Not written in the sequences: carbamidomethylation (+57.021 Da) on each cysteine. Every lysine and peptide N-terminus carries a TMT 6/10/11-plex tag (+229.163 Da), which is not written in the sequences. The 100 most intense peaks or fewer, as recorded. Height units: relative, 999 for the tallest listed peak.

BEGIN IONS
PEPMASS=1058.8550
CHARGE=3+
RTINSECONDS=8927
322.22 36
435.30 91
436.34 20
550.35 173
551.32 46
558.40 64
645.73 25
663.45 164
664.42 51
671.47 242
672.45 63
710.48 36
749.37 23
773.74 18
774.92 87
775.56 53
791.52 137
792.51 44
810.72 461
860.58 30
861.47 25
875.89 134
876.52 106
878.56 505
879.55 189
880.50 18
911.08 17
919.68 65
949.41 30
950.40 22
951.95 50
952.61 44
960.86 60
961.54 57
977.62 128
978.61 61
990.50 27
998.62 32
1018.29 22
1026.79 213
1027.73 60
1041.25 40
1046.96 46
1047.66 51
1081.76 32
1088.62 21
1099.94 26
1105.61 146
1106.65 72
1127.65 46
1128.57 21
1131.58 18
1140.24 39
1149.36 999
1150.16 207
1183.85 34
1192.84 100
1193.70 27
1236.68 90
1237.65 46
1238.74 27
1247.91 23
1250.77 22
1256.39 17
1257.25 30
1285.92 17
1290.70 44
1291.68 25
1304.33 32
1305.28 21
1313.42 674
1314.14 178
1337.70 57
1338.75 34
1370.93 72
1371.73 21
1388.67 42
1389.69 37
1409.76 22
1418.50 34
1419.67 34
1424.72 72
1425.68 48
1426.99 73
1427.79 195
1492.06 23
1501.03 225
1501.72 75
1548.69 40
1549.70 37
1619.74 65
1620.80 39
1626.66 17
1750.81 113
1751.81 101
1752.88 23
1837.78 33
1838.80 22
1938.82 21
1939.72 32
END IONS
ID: SQILPTEEYEEAMSTMQVSQLDLFR (99%)
Error: -1.0 ppm
Share of listed intensity explained: 73%
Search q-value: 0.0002
Protein's organism: Homo sapiens
Fragment ions: 322.22 [y2], 435.30 [y3], 436.34 [y3 isotope], 550.35 [y4], 551.32 [y4 isotope], 558.40 [b3], 663.45 [y5], 664.42 [y5 isotope], 671.47 [b4], 672.45 [b4 isotope], 774.92 [b11(2+)], 791.52 [y6], 792.51 [y6 isotope], 810.72 [b12(2+)], 860.58 [y7-18], 875.89 [b13(2+)], 878.56 [y7], 879.55 [y7 isotope], 919.68 [b14(2+)], 977.62 [y8], 978.61 [y8 isotope], 998.62 [b7], 1026.79 [b16-18(2+)], 1088.62 [y9-17], 1105.61 [y9], 1106.65 [y9 isotope], 1127.65 [b8], 1128.57 [b8 isotope], 1149.36 [b18(2+)], 1192.84 [b19(2+)], 1236.68 [y10], 1237.65 [y10 isotope], 1290.70 [b9], 1291.68 [b9 isotope], 1313.42 [b21(2+)], 1337.70 [y11], 1338.75 [y11 isotope], 1424.72 [y12], 1425.68 [y12 isotope], 1501.03 [b24(2+)], 1548.69 [b11], 1549.70 [b11 isotope], 1619.74 [b12], 1620.80 [b12 isotope], 1750.81 [b13], 1751.81 [b13 isotope], 1837.78 [b14], 1838.80 [b14 isotope], 1938.82 [b15]

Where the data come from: Sample: Homo sapiens. Protease used: trypsin. The mass spectrometer used was Orbitrap Fusion Lumos, with CID as the fragmentation method. Low-resolution MS/MS; allow 0.5 m/z on fragment masses.